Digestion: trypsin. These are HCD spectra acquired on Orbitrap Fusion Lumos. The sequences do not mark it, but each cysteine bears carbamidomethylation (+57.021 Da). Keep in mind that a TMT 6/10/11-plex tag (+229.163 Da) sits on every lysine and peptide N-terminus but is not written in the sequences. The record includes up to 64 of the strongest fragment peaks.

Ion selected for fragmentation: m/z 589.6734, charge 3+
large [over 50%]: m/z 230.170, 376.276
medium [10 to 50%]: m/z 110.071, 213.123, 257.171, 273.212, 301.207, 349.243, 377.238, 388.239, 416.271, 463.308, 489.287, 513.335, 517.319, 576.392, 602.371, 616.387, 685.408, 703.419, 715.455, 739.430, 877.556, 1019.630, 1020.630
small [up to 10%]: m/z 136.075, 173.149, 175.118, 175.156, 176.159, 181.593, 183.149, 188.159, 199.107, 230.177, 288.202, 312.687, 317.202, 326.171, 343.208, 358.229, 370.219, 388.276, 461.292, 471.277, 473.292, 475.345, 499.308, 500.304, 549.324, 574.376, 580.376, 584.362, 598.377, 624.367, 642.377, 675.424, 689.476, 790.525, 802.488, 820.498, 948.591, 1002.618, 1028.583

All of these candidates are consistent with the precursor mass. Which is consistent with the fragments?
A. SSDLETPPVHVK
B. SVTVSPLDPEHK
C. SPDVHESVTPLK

Answer: B
The b and y ions that match come to 3 for A, 12 for B and 3 for C.

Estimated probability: 0.99
Peak labels: tag ion at 230.170 | y1 at 376.276 | b3 at 517.319 | b5 at 703.419 | y2 at 513.335 | y4 at 739.430 | b4 at 616.387 | y2++ at 257.171 | imm(H) at 110.071 | b5-H2O at 685.408 | b2 at 416.271 | b3-H2O at 499.308 | internal PLD at 326.171 | b1 at 317.202 | y3 at 642.377 | y4++ at 370.219 | b8 at 1028.583 | b4-H2O at 598.377 | y3-H2O++ at 312.687 | a2 at 388.276 | y3-H2O at 624.367 | a5 at 675.424
Probably co-isolated: ASTLLSK (2+), giving b2 at 388.239 | y2 at 463.308 | b3 at 489.287 | y3 at 576.392 | b4 at 602.371 | y4 at 689.476 | b5 at 715.455 | y5 at 790.525 | b6 at 802.488 | y6 at 877.556